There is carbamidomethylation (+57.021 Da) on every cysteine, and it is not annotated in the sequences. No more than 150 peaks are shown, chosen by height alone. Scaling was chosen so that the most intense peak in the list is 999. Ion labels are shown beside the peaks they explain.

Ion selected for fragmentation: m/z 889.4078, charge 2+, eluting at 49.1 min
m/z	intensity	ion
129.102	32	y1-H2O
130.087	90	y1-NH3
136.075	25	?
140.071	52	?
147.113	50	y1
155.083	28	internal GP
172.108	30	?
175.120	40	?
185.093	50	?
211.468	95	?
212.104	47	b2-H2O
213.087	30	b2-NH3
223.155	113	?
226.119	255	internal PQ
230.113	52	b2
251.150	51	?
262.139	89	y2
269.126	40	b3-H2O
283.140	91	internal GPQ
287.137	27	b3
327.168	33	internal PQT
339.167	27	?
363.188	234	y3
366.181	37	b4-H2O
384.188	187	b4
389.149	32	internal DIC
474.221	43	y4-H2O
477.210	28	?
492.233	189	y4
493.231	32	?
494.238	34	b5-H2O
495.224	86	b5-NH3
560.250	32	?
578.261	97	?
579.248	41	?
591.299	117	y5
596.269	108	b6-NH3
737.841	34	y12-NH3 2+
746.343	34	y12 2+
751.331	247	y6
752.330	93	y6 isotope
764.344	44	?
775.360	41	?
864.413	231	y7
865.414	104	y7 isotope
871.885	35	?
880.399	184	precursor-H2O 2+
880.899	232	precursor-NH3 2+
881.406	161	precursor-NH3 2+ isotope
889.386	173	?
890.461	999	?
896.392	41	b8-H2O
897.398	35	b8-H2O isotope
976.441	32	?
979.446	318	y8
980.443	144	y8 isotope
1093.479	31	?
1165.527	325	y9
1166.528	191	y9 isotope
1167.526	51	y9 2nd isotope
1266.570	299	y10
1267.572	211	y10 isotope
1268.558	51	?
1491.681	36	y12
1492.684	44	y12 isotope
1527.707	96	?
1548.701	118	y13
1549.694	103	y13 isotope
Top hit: QTGPQTWDICVETDK
How sure: very strong, 99%
Mods: only the fixed ones
Formula: C75H116N20O28S
Monoisotopic mass: 1776.7989 Da
Explained intensity: 70%
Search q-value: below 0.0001
Source protein: D-galactose 1-dehydrogenase, hypothetical (BruAb2_0292, Q579F8)
Residues: 227-241
Organism: Brucella abortus
Residues whose order the peaks leave open: Q1-T2

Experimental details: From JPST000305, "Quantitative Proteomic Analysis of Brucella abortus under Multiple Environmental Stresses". The sample under study is from Brucella abortus. Conditions of this sample: strain: 104-M; material: cells. The digesting enzyme was trypsin. Analysis was carried out on Q Exactive.